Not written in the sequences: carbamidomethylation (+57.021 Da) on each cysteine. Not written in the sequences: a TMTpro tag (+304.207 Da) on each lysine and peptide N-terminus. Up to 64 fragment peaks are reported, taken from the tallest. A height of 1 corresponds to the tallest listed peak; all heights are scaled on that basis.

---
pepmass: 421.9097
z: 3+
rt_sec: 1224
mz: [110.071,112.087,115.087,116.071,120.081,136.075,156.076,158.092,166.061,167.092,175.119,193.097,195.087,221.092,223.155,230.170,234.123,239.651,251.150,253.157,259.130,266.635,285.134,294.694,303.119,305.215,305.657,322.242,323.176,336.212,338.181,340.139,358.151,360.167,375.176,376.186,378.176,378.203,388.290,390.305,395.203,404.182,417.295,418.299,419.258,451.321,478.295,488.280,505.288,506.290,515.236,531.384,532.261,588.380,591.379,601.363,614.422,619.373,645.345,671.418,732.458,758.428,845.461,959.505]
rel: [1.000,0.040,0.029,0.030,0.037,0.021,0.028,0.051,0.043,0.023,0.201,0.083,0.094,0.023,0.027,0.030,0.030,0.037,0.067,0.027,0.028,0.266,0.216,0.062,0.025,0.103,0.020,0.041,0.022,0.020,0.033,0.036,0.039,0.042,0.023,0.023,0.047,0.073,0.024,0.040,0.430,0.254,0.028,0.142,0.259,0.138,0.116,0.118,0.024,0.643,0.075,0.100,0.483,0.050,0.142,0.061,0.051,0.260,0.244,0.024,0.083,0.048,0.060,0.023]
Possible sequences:
1. NSLLHGYR - very high
Monoisotopic mass: 1262.7056 Da
Intensity explained: 74%
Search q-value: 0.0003
Protein: TBC1 domain family member 17 (TBC1D17, Q9HA65)
Position in protein: 365-372
Protein's organism: Homo sapiens
Precursor neutral mass: 1262.707 Da
Residues the ladder does not order: none
Annotation:
m/z 110.071: immonium H
m/z 112.087: immonium R-17
m/z 136.075: immonium Y
m/z 158.092: y1-17
m/z 167.092: int(HG-28)
m/z 175.119: y1
m/z 193.097: int(GY-28)
m/z 195.087: int(HG)
m/z 221.092: int(GY)
m/z 223.155: int(LH-28)
m/z 251.150: int(LH)
m/z 266.635: y4^2
m/z 305.215: intact tag
m/z 323.176: y5^2
m/z 338.181: y2
m/z 358.151: int(HGY)
m/z 378.176: y3-17
m/z 395.203: y3
m/z 419.258: b1
m/z 478.295: a2
m/z 488.280: b2-18
m/z 506.290: b2
m/z 515.236: y4-17
m/z 532.261: y4
m/z 591.379: a3
m/z 601.363: b3-18
m/z 619.373: b3
m/z 645.345: y5
m/z 732.458: b4
m/z 758.428: y6
m/z 845.461: y7

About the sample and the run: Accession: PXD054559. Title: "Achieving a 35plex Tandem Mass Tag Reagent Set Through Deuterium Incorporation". The biological material was derived from Homo sapiens. Sample details: material: cells. Protein cleavage by trypsin. Fragmentation used: HCD.